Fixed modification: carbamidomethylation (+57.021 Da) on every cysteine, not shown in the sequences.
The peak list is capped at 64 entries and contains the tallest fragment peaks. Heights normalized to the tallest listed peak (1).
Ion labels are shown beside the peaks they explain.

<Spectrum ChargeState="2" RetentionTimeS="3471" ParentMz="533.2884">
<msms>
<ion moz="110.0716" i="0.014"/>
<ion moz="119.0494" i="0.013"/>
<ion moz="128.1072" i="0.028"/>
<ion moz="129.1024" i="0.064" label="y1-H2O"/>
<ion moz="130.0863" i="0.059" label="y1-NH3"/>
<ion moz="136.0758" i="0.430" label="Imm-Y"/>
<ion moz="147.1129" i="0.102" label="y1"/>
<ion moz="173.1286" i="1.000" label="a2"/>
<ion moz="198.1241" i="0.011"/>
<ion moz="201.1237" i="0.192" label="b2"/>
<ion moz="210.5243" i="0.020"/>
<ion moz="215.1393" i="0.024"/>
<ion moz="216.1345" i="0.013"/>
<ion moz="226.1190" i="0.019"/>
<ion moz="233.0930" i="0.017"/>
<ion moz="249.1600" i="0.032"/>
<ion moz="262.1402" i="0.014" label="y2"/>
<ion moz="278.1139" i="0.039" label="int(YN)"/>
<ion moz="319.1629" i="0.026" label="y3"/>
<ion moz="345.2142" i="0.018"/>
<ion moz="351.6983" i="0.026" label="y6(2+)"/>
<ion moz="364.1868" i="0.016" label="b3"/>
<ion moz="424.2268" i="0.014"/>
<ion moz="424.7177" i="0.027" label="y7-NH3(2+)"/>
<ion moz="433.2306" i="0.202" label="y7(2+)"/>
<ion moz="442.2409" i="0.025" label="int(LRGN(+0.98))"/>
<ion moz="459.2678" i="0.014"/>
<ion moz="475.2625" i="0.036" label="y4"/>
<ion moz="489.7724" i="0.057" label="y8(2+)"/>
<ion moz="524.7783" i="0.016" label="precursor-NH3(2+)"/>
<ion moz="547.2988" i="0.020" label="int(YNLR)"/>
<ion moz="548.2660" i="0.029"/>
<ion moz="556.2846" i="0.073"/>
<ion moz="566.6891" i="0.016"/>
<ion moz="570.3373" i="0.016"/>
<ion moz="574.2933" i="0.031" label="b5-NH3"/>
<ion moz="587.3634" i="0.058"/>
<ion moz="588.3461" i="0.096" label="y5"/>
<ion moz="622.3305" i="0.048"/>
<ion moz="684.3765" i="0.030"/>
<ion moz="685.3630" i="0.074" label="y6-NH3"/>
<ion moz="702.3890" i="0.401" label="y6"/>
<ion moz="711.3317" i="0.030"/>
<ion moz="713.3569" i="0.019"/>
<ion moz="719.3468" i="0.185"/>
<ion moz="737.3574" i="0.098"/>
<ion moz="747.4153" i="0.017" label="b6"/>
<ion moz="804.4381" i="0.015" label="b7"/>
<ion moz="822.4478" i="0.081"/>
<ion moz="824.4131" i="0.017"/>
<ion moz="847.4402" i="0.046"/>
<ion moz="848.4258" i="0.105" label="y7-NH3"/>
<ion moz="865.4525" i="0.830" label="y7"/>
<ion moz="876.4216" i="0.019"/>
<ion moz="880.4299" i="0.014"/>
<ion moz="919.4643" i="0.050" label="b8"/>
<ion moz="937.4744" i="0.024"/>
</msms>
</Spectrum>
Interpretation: SLYNLRGN(+0.98)K, 99%
Chemical formula: C46H76N14O15
Calculated monoisotopic mass: 1064.5615 Da
Precursor error: +0.7 ppm
Intensity explained: 79%
Cleavages seen: 8 of 8
Source protein: Keratin, type II cytoskeletal 4 (KRT4, P19013)
Species: Homo sapiens
Order taken from the database: none

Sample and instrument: The origin of the sample is Homo sapiens. Sample conditions: material: stimulated saliva; extract: LysC and trypsin digest; method: nano-LC C18 reversed phase, Q Exactive HF, top12 DDA HCD. Protease for the digest: trypsin. Fragmentation | HCD.